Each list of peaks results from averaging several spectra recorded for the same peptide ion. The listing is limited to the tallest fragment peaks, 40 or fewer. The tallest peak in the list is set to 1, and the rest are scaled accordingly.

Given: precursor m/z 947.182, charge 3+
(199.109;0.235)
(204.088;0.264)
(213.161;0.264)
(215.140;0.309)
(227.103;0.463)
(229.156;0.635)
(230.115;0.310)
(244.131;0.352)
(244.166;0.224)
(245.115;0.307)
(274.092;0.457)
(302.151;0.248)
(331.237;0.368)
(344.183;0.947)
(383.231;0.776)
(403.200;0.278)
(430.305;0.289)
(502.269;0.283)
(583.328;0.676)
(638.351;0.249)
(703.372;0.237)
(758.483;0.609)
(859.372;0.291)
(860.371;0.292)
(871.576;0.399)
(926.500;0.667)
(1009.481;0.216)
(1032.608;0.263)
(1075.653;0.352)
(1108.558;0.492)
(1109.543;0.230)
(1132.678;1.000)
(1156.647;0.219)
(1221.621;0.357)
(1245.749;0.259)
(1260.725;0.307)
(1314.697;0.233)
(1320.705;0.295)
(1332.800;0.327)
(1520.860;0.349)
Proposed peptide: LADRATFVVDPQGIIQAIEVTAEGIGR
Conf.: uncertain, 60%
Alternative assignments: something else - uncertain, 40%
Assigned peaks: y7 at 703.372

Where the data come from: This sample is of Escherichia coli origin. These are HCD spectra.